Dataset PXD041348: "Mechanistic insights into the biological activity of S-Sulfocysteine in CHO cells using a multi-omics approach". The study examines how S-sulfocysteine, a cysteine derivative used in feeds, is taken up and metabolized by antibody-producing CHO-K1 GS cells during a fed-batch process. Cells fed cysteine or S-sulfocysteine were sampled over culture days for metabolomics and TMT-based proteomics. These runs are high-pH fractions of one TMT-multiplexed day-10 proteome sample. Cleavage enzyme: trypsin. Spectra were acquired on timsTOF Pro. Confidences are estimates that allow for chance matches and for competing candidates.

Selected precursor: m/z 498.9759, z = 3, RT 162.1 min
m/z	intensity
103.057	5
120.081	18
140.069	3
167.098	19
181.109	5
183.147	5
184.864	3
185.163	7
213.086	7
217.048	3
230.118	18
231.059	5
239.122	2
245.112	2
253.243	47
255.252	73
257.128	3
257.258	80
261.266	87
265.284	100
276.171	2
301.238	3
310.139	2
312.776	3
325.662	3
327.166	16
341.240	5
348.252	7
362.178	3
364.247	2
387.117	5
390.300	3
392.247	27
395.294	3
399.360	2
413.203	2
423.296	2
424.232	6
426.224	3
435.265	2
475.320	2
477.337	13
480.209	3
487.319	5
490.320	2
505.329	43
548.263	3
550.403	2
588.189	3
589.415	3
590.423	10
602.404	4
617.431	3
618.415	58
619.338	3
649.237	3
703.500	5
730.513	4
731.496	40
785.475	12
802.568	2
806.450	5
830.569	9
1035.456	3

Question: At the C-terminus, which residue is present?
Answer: N = asparagine.

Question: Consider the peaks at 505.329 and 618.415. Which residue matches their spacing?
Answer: They sit 113.086 apart, and that matches leucine or isoleucine (L/I) (residue mass 113.084).

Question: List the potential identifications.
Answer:
1. [+304.2071]-SLLLVLQPPPN, confident

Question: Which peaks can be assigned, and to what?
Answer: 327.166 (y3), 392.247 (b1), 505.329 (b2), 618.415 (b3), 731.496 (b4), 830.569 (b5), 213.086 (y2-NH3), 310.139 (y3-NH3), 487.319 (b2-H2O), 364.247 (a1), 477.337 (a2), 590.423 (a3), 703.500 (a4), 802.568 (a5)

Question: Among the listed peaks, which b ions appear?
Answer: b1, b2, b3, b4 and b5.

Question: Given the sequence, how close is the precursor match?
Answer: The m/z calculates to 498.9787, so the error is -5.6 ppm.

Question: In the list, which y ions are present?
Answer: y3.

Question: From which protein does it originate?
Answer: alpha-mannosidase (I79_003606, G3H0F1), residues 1083 to 1093 (shared; other genes: 1).